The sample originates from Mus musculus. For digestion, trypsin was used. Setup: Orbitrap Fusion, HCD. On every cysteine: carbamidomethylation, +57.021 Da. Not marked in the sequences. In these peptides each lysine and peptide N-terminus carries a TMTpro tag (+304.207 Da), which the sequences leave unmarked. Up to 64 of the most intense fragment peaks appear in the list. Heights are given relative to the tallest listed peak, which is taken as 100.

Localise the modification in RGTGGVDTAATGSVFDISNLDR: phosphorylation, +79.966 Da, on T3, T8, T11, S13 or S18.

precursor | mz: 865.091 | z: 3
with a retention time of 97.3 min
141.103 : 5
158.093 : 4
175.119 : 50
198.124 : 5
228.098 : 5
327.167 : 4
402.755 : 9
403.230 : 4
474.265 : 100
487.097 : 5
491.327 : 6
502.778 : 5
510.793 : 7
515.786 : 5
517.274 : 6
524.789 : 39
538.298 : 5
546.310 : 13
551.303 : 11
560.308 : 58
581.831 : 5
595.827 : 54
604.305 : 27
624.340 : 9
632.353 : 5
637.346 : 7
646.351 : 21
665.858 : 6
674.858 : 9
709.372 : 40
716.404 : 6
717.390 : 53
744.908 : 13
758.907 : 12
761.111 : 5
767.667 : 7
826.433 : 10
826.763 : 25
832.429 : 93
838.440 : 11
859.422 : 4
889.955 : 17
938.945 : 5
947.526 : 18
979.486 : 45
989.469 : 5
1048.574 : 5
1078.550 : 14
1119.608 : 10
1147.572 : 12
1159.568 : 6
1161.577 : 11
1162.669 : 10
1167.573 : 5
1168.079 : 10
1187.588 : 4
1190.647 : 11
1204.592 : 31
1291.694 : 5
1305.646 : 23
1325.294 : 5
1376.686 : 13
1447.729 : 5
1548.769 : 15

There is a fit between b(11)++ at 646.351, b(12)++ at 674.858 and b(11)+ at 1291.694 and S13, and none between b(11)++ at 646.351, b(12)++ at 674.858 and b(11)+ at 1291.694 and T11. Fits S13, not T8: b(8)++ at 524.789, b(9)++ at 560.308 and b(10)++ at 595.827. The observation of y(5)+ at 604.305, y(6)+ at 717.390 and y(8)+ at 979.486 is consistent with S13 and inconsistent with S18. Site assignment: S13 (RGTGGVDTAATGS(+79.97)VFDISNLDR).

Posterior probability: 99%
Ions assigned:
- y(1)-NH3+, 158.09
- y(1)+, 175.12
- y(3)+, 403.23
- b(7)++, 474.27
- b(8)-H2O++, 515.79
- y(4)+, 517.27
- b(8)++, 524.79
- b(9)-H2O++, 551.30
- b(9)++, 560.31
- b(10)++, 595.83
- y(5)+, 604.31
- b(11)-H2O++, 637.35
- b(11)++, 646.35
- b(12)-H2O++, 665.86
- b(12)++, 674.86
- b(13)-H3PO4++, 709.37
- b(5)-NH3+, 716.40
- y(6)+, 717.39
- b(14)-H3PO4++, 758.91
- precursor-NH3+++, 859.42
- b(16)-H3PO4++, 889.96
- b(16)++, 938.95
- b(7)+, 947.53
- y(8)+, 979.49
- b(8)+, 1048.57
- y(9)+, 1078.55
- b(9)+, 1119.61
- y(10)-H3PO4+, 1147.57
- b(10)+, 1190.65
- y(11)-H3PO4+, 1204.59
- b(11)+, 1291.69
- y(12)-H3PO4+, 1305.65
- y(13)-H3PO4+, 1376.69
- y(14)-H3PO4+, 1447.73
- y(15)-H3PO4+, 1548.77